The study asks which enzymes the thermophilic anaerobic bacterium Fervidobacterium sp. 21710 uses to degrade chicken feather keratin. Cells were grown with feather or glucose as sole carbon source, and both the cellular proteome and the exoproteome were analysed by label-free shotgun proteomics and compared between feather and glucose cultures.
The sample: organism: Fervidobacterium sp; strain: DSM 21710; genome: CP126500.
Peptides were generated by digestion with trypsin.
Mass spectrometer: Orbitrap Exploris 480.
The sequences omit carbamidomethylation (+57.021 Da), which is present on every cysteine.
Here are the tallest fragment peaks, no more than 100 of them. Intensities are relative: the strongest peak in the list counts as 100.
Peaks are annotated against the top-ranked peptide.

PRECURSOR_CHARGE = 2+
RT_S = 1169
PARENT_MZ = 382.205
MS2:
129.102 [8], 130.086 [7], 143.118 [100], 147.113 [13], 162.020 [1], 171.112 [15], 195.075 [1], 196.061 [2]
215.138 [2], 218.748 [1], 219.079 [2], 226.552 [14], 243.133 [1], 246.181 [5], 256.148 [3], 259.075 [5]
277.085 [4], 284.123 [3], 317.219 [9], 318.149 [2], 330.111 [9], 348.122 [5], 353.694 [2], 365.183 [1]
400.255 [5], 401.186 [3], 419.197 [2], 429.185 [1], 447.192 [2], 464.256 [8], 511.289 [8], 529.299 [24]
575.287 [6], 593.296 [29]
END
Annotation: {"y1-18": 129.102, "y1-17": 130.086, "a2": 143.118, "y1": 147.113, "b2": 171.112, "LE-28 internal": 215.138, "M(ox)A internal": 219.079, "LE internal": 243.133, "y2": 246.181, "EM(ox)-18 internal": 259.075, "EM(ox) internal": 277.085, "y3": 317.219, "M(ox)AV internal": 318.149, "EM(ox)A-18 internal": 330.111, "EM(ox)A internal": 348.122, "y6^2": 353.694, "y4-64": 400.255, "a4": 419.197, "b4-18": 429.185, "b4": 447.192, "y4": 464.256, "y5-64": 529.299, "y5-18": 575.287, "y5": 593.296}
Assignment: GLEM(ox)AVK
Confidence in the match: 99%
PTMs: oxidation on M4 | Theoretical neutral mass: 762.3946 Da | Bond coverage: 6 of 6 | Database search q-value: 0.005 | Order not shown by the fragments: none